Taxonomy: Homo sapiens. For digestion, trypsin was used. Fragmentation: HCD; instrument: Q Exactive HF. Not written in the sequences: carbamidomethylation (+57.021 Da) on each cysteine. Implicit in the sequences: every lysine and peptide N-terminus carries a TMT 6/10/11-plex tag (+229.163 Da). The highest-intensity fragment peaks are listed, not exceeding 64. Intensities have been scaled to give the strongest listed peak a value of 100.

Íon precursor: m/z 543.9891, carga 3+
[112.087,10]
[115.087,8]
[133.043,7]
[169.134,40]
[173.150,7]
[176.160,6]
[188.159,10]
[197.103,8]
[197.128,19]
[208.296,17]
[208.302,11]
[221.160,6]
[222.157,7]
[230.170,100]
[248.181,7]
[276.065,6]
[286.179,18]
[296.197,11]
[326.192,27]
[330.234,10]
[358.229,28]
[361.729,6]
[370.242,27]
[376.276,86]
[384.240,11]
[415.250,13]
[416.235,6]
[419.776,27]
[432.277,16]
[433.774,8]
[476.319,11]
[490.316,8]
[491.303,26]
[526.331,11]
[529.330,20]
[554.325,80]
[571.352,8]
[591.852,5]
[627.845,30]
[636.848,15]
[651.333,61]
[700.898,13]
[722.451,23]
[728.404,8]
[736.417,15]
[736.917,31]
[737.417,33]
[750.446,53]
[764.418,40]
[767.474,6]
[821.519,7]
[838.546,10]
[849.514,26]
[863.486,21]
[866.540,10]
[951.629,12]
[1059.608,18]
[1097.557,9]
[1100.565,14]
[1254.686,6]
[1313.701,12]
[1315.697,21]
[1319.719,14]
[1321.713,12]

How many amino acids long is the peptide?
10 residues.

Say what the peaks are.
y1 (376.28), y2 (491.30), y3 (651.33), y4 (764.42), y5 (863.49), y7 (1059.61), b1 (358.23), b2 (415.25), b3 (571.35), b3(2+) (286.18), b5 (767.47), b5(2+) (384.24), b6 (866.54), b6(2+) (433.77), b7(2+) (490.32), b9 (1254.69), b9(2+) (627.85), b3-NH3 (554.33), b4-NH3(2+) (326.19), b5-NH3 (750.45), b6-NH3 (849.51), a1 (330.23), a6 (838.55), internal-PV-CO (169.13), internal-PV (197.13), internal-CD (276.07), internal-PVV (296.20), imm. R-NH3 (112.09), imm. C(cam) (133.04), whole tag (230.17)

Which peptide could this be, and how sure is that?
QGRPVVICDK
Conf.: near certain
Competing matches: n/a

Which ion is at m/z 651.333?
The ion observed at m/z 651.333 is y3. It represents the last 3 residues (CDK), charge 1+.

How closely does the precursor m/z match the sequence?
We calculate m/z 543.9885, so the error is +1.0 ppm.